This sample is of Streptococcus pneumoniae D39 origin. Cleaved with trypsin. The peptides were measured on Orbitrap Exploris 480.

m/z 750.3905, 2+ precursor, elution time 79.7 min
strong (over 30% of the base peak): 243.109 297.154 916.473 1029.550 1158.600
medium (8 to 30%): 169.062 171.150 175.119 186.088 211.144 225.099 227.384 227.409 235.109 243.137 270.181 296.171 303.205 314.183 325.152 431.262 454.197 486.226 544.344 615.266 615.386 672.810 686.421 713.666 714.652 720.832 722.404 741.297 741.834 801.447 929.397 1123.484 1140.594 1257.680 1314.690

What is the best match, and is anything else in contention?
ANGVEIDDAAIQGVK, 99%

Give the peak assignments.
1158.600 is y11, 916.473 is y9, 243.109 is b3, 1029.550 is y10, 186.088 is b2, 801.447 is y8, 431.262 is y4, 686.421 is y7, 1140.594 is y11-H2O, 615.386 is y6, 454.197 is b5-NH3, 544.344 is y5, 1314.690 is y13, 325.152 is b4-NH3, 303.205 is y3, 169.062 is b2-NH3, 225.099 is b3-H2O, 1257.680 is y12

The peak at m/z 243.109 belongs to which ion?
The peak at m/z 243.109 is assigned to b3, which represents the first 3 residues (ANG), charge 1+.

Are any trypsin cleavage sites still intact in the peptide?
Missed sites: 0.

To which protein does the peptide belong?
PTS system, mannose/fructose/sorbose family protein, IID component (SPD_0262, A0A0H2ZQN6), residues 87 to 101.